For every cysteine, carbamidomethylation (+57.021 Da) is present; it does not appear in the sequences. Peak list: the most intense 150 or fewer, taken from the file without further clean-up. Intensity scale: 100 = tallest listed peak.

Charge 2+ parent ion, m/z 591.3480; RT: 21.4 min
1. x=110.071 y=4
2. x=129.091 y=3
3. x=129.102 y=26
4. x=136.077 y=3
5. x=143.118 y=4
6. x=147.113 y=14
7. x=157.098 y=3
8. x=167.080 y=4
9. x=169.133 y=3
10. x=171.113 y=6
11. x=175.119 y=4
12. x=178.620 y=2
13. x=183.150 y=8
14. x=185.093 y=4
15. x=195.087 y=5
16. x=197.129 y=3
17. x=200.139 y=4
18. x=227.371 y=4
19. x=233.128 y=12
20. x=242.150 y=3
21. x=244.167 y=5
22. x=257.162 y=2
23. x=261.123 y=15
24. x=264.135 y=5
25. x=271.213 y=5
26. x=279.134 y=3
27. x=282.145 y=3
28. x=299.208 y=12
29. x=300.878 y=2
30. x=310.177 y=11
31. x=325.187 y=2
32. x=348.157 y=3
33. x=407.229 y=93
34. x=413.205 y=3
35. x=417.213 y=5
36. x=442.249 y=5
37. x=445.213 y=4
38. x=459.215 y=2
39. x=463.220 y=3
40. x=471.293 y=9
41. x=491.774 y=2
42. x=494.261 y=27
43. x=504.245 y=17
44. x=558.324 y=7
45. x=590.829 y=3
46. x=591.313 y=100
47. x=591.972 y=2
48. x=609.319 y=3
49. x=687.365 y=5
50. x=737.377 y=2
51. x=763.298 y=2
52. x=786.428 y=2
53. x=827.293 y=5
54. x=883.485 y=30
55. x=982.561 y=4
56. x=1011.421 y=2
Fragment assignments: y1 +K (147.113); y4 +PVQ (471.293); y5 +S (558.324); y6 +E (687.365); y7 +V (786.428); y8 +P (883.485); y8^2 (442.249); y9 +V (982.561); y9^2 (491.774); b2 +KA (200.139); b3 +V (299.208); y1-H2O (129.102); y2-H2O (257.162); a3 (271.213); PVQ internal (325.187); PVES internal (413.205)
Rank 1: KAVPVESPVQK, 0.99
Formula: C53H92N14O16
Theoretical neutral mass: 1180.6816 Da
Intensity explained: 26%
Bond coverage: 7 of 10
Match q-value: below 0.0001
From protein: Adenosine 3'-phospho 5'-phosphosulfate transporter 1 (SLC35B2, Q8TB61)
Organism: Homo sapiens
Residues the ladder does not order: K1-A2, P8-Q10

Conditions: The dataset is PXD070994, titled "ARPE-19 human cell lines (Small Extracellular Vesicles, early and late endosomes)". organism=Homo sapiens. Experimental condition: strain: ARPE-19; material: late endosomes; genotype: wild type. Enzyme used for proteolysis: trypsin. The mass spectrometer was Q Exactive HF.